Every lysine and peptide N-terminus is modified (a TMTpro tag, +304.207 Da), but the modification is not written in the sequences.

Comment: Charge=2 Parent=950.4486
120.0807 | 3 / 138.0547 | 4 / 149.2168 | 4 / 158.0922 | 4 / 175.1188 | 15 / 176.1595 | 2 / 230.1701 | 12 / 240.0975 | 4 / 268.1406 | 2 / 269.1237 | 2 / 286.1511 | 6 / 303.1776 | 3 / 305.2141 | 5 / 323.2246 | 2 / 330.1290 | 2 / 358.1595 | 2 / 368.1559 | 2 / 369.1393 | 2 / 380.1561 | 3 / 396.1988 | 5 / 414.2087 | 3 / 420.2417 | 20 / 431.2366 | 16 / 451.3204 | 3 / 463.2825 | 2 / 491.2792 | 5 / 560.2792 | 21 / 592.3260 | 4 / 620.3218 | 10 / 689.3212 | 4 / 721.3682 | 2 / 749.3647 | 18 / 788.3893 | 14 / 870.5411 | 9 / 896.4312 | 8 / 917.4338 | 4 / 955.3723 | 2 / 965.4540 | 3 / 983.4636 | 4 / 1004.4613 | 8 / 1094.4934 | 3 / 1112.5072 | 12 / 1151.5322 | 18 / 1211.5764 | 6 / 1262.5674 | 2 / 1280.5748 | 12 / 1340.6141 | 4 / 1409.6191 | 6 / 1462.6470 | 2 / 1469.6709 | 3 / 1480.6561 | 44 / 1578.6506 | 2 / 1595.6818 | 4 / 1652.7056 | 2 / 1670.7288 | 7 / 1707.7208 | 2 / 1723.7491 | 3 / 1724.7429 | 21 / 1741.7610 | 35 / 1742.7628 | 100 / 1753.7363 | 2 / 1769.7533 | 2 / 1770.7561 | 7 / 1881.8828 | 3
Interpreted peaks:
175.12 y1 +R
303.18 y2 +Q
431.24 y3 +Q
560.28 y4 +E
689.32 y5 +E
788.39 y6 +V
917.43 y7 +E
1004.46 y8 +S
1151.53 y9 +F
1280.57 y10 +E
1409.62 y11 +E
1480.66 y12 +A
420.24 b1 +D
491.28 b2 +A
620.32 b3 +E
749.36 b4 +E
896.43 b5 +F
983.46 b6 +S
1112.51 b7 +E
1211.58 b8 +V
1340.61 b9 +E
1469.67 b10 +E
158.09 y1-NH3
286.15 y2-NH3
414.21 y3-NH3
1262.57 y10-H2O
1462.65 y12-H2O
965.45 b6-H2O
1094.49 b7-H2O
463.28 a2
592.33 a3
721.37 a4
330.13 internal AEE
358.16 internal EVE
120.08 imm. F
305.21 whole tag
ID: DAEEFSEVEEQQR
ID confidence: confident
Alternative assignments: -
Mods: only the fixed ones
Molecular formula: C73[13C]7H123N19[15N]2O32
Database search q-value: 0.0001
Species: Mus musculus
Precursor neutral mass: 1898.883 Da

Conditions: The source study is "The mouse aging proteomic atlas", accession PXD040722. This sample is of Mus musculus origin. Digestion protease: trypsin. Measured on Orbitrap Fusion Lumos.